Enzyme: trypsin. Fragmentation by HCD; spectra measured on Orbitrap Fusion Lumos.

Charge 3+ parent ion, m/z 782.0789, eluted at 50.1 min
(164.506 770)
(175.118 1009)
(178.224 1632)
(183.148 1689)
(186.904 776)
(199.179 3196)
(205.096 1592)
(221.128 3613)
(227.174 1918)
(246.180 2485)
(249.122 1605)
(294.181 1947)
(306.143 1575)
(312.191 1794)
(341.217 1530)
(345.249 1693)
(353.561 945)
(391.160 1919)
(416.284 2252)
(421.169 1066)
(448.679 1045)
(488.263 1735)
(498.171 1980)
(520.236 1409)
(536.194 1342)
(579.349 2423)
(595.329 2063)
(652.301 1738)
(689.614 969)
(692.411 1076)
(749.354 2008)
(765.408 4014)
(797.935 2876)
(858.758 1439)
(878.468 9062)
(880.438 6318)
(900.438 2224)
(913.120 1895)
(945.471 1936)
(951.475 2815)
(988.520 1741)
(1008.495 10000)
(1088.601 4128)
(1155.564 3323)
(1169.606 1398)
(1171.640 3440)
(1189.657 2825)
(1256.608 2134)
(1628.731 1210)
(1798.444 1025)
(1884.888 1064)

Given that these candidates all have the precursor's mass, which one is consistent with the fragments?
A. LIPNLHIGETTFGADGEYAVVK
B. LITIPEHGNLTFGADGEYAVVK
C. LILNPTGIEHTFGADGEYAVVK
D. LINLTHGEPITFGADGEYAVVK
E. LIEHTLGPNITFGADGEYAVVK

D. Matching the b and y ions to the spectrum gives 14 for A, 15 for B, 14 for C, 18 for D and 15 for E.

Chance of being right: 99%
Fragment annotation:
y10	1008.495
b8	878.468
y8	880.438
b10	1088.601
y7	765.408
int TF-CO	221.128
b11-H2O	1171.640
y11	1155.564
a2	199.179
b11	1189.657
y9	951.475
y2	246.180
y5	579.349
y4	416.284
y12	1256.608
b11(2+)	595.329
int PIT-H2O	294.181
int FGAD	391.160
b2	227.174
int PIT	312.191
b9(2+)	488.263
y3	345.249
int TF	249.122
int FG	205.096
int TFG	306.143
b3	341.217
b6	692.411
int GEYA	421.169